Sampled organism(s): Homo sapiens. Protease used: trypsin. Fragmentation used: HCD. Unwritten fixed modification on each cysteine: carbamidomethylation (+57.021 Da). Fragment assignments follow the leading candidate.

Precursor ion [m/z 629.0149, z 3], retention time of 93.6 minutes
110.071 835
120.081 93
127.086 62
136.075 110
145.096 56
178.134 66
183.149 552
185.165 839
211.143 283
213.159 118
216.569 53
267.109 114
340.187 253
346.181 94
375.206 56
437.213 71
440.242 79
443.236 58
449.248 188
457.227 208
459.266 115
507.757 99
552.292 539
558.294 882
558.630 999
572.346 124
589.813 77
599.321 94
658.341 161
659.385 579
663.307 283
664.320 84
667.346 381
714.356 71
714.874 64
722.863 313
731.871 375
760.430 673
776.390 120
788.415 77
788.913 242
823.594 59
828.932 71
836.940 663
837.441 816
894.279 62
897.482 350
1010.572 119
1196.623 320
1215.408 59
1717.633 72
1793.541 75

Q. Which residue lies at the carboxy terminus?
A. Arginine, i.e. R.

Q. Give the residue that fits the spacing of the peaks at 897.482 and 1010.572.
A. Taking the difference yields 113.090, in agreement with leucine or isoleucine (L/I), residue mass 113.084.

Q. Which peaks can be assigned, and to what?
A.
346.181	y3
459.266	y4
572.346	y5
659.385	y6
760.430	y7
897.482	y8
449.248	y8 2+
1010.572	y9
1196.623	y11
667.346	y12 2+
731.871	y13 2+
788.415	y14 2+
836.940	y15 2+
558.294	y15 3+
213.159	b2
440.242	y8-H2O 2+
589.813	y11-H2O 2+
658.341	y12-H2O 2+
722.863	y13-H2O 2+
185.165	a2
183.149	internal PL-CO
211.143	internal PL
267.109	internal EH
340.187	internal PLE
437.213	internal LEHG
663.307	internal PLEHGE
110.071	immonium H
558.630	y15 3+ M+1
837.441	y15 2+ M+1

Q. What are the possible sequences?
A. LVPLEHGEIHTSLINGR
Match confidence: 0.99
Competing matches: -